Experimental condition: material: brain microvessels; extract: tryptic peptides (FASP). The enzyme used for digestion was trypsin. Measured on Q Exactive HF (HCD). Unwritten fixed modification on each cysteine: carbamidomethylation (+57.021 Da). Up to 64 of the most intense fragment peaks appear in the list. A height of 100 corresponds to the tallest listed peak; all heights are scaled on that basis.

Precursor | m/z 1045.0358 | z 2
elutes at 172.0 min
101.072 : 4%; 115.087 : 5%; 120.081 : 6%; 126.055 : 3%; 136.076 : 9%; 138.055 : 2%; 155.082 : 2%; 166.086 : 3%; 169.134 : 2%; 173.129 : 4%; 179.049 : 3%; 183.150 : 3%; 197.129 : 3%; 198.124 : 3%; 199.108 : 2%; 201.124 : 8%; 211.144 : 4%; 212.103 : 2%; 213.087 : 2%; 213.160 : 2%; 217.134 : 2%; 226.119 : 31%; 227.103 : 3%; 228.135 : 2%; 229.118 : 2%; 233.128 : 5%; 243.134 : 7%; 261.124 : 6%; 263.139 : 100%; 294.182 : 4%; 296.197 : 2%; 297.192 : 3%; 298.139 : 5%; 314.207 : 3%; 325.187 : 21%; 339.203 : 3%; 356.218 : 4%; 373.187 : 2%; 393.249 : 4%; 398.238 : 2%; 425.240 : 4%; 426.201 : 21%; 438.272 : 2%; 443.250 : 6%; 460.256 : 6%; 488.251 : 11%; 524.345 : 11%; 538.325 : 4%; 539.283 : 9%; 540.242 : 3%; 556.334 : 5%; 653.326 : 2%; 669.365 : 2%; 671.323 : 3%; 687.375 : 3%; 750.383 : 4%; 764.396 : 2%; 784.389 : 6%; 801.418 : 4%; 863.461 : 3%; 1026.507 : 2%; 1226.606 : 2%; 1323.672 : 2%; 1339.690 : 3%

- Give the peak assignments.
  166.09 → y1
263.14 → y2
426.20 → y3
653.33 → y5
750.38 → y6
863.46 → y7
201.12 → b2
314.21 → b3
443.25 → b4
556.33 → b5
687.38 → b6
801.42 → b7
1226.61 → b11
1339.69 → b12
296.20 → b3-H2O
425.24 → b4-H2O
538.33 → b5-H2O
669.37 → b6-H2O
784.39 → b7-NH3
173.13 → a2
183.15 → internal LP-CO
198.12 → internal PQ-CO
199.11 → internal PE-CO
211.14 → internal LP
212.10 → internal NP
213.16 → internal VL
226.12 → internal PQ
227.10 → internal PE
228.14 → internal QV
233.13 → internal YP-CO
243.13 → internal LE
261.12 → internal YP
298.14 → internal PEA
325.19 → internal PQV
339.20 → internal QLP
356.22 → internal LEL
438.27 → internal LPQV
488.25 → internal PQVY
539.28 → internal PEAQL
101.07 → imm(Q)
120.08 → imm(F)
136.08 → imm(Y)

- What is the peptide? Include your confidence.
  1. TVLELMNPEAQLPQVYPF, 99%

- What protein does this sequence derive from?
  Ras GTPase-activating-like protein IQGAP1 (IQGAP1, P46940), residues 407 to 424.

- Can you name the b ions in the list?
  b2, b3, b4, b5, b6, b7, b11 and b12.